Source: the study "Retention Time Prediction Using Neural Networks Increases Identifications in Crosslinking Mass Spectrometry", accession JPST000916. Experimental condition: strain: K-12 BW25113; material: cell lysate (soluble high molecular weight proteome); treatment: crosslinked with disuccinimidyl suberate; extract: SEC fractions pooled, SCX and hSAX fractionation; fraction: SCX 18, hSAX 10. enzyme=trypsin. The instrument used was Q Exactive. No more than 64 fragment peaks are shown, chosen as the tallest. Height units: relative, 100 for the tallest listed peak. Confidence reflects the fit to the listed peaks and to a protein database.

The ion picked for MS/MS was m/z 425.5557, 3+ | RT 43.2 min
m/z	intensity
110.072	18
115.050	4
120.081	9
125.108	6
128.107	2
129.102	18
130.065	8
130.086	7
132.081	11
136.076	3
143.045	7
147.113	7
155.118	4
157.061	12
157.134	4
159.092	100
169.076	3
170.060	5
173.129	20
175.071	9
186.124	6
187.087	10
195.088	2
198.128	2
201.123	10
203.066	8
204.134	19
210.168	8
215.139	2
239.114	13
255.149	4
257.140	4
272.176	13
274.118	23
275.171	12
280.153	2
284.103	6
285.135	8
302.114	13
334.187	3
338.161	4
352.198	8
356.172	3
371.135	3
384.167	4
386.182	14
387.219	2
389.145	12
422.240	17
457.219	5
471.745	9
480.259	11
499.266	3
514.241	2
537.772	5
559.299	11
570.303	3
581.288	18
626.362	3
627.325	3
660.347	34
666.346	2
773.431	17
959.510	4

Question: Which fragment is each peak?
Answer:
- immonium H, 110.07
- immonium F, 120.08
- y1-H2O, 129.10
- y1-NH3, 130.09
- y1, 147.11
- immonium W, 159.09
- a2, 173.13
- int(SD-CO), 175.07
- y2-H2O, 186.12
- b2, 201.12
- int(SD), 203.07
- y2, 204.13
- int(IT), 215.14
- int(TH), 239.11
- int(HF-CO), 257.14
- int(DW-CO), 274.12
- y3, 275.17
- y5++, 280.15
- int(HF), 285.14
- int(DW), 302.11
- int(ITH-H2O), 334.19
- int(ITH), 352.20
- int(HFA), 356.17
- int(SDW-H2O), 371.14
- int(THF), 386.18
- y7++, 387.22
- int(SDW), 389.15
- y4, 422.24
- int(THFA), 457.22
- y8-NH3++, 471.75
- y8++, 480.26
- int(ITHF), 499.27
- y9++, 537.77
- y5, 559.30
- y10++, 581.29
- y6, 660.35
- y7, 773.43
- y8, 959.51

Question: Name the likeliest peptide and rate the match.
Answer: LSDWITHFAGK, 0.99

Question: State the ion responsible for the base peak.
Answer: m/z 159.092 represents immonium W, namely the immonium ion of tryptophan.